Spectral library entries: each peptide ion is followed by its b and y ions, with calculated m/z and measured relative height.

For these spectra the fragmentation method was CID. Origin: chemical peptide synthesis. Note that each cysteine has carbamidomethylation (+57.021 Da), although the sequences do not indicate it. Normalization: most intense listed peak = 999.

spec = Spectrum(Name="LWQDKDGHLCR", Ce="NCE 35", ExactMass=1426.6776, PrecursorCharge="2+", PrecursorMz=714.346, mz_array=[300.171, 335.150, 336.179, 379.174, 422.203, 428.229, 443.222, 448.234, 490.733, 500.735, 543.256, 547.275, 564.764, 585.293, 627.290, 642.314, 657.804, 671.351, 757.341, 786.378, 843.400, 885.436, 980.458, 1000.463, 1093.542, 1128.521, 1253.573, 1314.601], intensity_array=[247, 159, 29, 7, 1, 99, 48, 177, 7, 25, 194, 138, 226, 146, 14, 999, 464, 75, 661, 429, 48, 573, 151, 528, 175, 292, 93, 5], ion=["b2", "y2", "b5++", "y6++", "b7++", "b3", "y7++", "y3", "b8++", "y8++", "b4", "b9++", "y9++", "y4", "b10++", "y5", "y10++", "b5", "y6", "b6", "b7", "y7", "b8", "y8", "b9", "y9", "b10", "y10"])

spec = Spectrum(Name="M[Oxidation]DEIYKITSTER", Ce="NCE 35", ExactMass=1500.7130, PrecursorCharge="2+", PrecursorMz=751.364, mz_array=[263.070, 304.162, 392.112, 405.209, 417.738, 492.241, 499.269, 505.196, 549.263, 555.811, 593.289, 620.333, 664.308, 668.260, 677.846, 706.373, 796.355, 834.468, 909.439, 997.531, 1010.486, 1097.518, 1110.615, 1198.566, 1239.658, 1327.609, 1354.685], intensity_array=[149, 8, 457, 58, 18, 211, 63, 233, 11, 75, 859, 655, 17, 130, 48, 966, 21, 516, 222, 999, 105, 19, 348, 8, 103, 65, 26], ion=["b2", "y2", "b3", "y3", "y7++", "y4", "y8++", "b4", "b9++", "y9++", "y5", "y10++", "b11++", "b5", "y11++", "y6", "b6", "y7", "b7", "y8", "b8", "b9", "y9", "b10", "y10", "b11", "y11"])

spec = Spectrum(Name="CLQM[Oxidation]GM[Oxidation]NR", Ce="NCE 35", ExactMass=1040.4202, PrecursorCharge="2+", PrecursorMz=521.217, mz_array=[175.119, 247.113, 274.122, 289.162, 384.660, 402.181, 436.197, 441.202, 493.219, 549.216, 606.237, 640.254, 753.273, 768.313, 867.316, 881.397], intensity_array=[304, 91, 352, 158, 301, 366, 104, 377, 999, 185, 129, 558, 80, 554, 306, 38], ion=["y1", "y4++", "b2", "y2", "y6++", "b3", "y3", "y7++", "y4", "b4", "b5", "y5", "b6", "y6", "b7", "y7"])

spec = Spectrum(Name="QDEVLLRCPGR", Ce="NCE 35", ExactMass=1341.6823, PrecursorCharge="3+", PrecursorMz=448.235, mz_array=[165.100, 175.119, 232.140, 244.093, 245.116, 323.166, 329.193, 373.135, 379.708, 436.250, 472.204, 485.784, 489.224, 507.755, 550.306, 556.282, 584.793, 585.288, 607.819, 645.325, 854.473], intensity_array=[7, 9, 5, 24, 7, 265, 92, 18, 550, 999, 11, 331, 69, 7, 251, 4, 51, 51, 118, 7, 5], ion=["y3++", "y1", "y2", "b2", "y4++", "y5++", "y3", "b3", "y6++", "y7++", "b4", "y8++", "y4", "b8++", "y9++", "b9++", "b10++", "b5", "y10++", "y5", "b7"])

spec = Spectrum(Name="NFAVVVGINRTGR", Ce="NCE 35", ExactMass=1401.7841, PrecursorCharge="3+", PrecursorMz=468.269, mz_array=[167.098, 175.119, 232.140, 245.148, 262.119, 302.170, 333.156, 333.188, 358.712, 387.222, 432.224, 436.757, 486.291, 489.289, 531.293, 535.809, 535.825, 571.344, 586.333, 603.332, 614.844, 630.361, 644.878, 687.382, 716.416, 773.438, 800.466], intensity_array=[1, 10, 3, 10, 116, 3, 79, 79, 10, 33, 50, 61, 208, 3, 9, 202, 202, 999, 2, 3, 4, 6, 37, 1, 6, 1, 1], ion=["y3++", "y1", "y2", "y4++", "b2", "y5++", "b3", "y3", "y6++", "y7++", "b4", "y8++", "y9++", "y4", "b5", "b10++", "y10++", "y11++", "b11++", "y5", "b12++", "b6", "y12++", "b7", "y6", "y7", "b8"])

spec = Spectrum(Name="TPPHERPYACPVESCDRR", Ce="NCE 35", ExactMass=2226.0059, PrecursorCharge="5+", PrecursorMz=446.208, mz_array=[166.114, 175.119, 199.108, 217.113, 223.627, 240.126, 272.477, 281.635, 296.160, 331.220, 340.163, 347.158, 350.510, 359.685, 393.506, 403.854, 408.212, 411.680, 417.185, 433.219, 436.205, 461.214, 469.228, 471.540, 489.743, 503.891, 509.740, 512.242, 525.262, 555.924, 562.262, 589.756, 594.596, 598.939, 605.277, 606.278, 625.274, 632.938, 644.625, 653.803, 684.972, 693.310, 703.338, 706.806, 709.327, 718.363, 811.375, 822.352, 921.421, 978.479, 1014.960, 1018.473], intensity_array=[41, 33, 28, 18, 6, 4, 11, 5, 5, 72, 659, 138, 17, 23, 59, 320, 42, 999, 25, 23, 59, 165, 115, 17, 36, 45, 978, 56, 432, 45, 29, 26, 13, 26, 970, 278, 16, 18, 7, 32, 1, 3, 36, 11, 9, 6, 3, 1, 1, 1, 1, 1], ion=["y2++", "y1", "b2", "b4++", "y3++", "b6+++", "b7+++", "b5++", "b3", "y2", "y8+++", "y5++", "b9+++", "b6++", "y9+++", "b10+++", "b7++", "y6++", "y10+++", "b4", "b11+++", "y7++", "b12+++", "y11+++", "b8++", "y12+++", "y8++", "b13+++", "b9++", "y13+++", "b5", "y9++", "b15+++", "y14+++", "b10++", "y4", "y10++", "b16+++", "y15+++", "b11++", "b17+++", "y5", "b12++", "y11++", "y17+++", "b6", "b14++", "y6", "y7", "b8", "y16++", "y8"])

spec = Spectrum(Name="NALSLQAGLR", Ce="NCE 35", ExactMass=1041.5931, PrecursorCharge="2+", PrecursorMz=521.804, mz_array=[175.119, 186.087, 288.203, 299.171, 329.206, 345.224, 372.722, 386.203, 416.262, 429.264, 464.782, 499.287, 544.320, 627.346, 657.404, 698.383, 744.436, 755.405, 857.520, 868.489, 928.557], intensity_array=[39, 116, 70, 427, 4, 250, 3, 147, 218, 155, 42, 72, 270, 122, 244, 149, 999, 45, 490, 66, 1], ion=["y1", "b2", "y2", "b3", "y6++", "y3", "y7++", "b4", "y4", "y8++", "y9++", "b5", "y5", "b6", "y6", "b7", "y7", "b8", "y8", "b9", "y9"])